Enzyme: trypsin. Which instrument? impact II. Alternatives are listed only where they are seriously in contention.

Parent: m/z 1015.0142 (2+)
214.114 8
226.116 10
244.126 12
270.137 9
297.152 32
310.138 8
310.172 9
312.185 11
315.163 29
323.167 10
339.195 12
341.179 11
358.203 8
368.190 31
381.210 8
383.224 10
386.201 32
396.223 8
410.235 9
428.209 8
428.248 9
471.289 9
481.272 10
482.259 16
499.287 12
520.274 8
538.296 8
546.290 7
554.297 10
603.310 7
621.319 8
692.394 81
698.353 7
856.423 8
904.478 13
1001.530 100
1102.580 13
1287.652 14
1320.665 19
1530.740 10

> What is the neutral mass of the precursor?
It is 2028.014 Da, since (m/z − 1.00728) × 2 gives that value.

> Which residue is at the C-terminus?
Lysine, i.e. K.

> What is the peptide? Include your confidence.
AAATALGGEGGATPPDPLTAYK [0.99]

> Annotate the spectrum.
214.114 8 n/a
226.116 10 n/a
244.126 12 n/a
270.137 9 n/a
297.152 32 b4-H2O
310.138 8 int(PPD)
310.172 9 y2
312.185 11 n/a
315.163 29 b4
323.167 10 n/a
339.195 12 n/a
341.179 11 n/a
358.203 8 n/a
368.190 31 b5-H2O
381.210 8 y3
383.224 10 int(PLTA)
386.201 32 b5
396.223 8 n/a
410.235 9 n/a
428.209 8 n/a
428.248 9 n/a
471.289 9 a6
481.272 10 b6-H2O
482.259 16 y4
499.287 12 b6
520.274 8 int(PPDPL)
538.296 8 b7-H2O
546.290 7 int(PLTAY)
554.297 10 n/a
603.310 7 n/a
621.319 8 int(PPDPLT)
692.394 81 y6
698.353 7 n/a
856.423 8 b11
904.478 13 y8
1001.530 100 y9
1102.580 13 y10
1287.652 14 y13
1320.665 19 n/a
1530.740 10 y16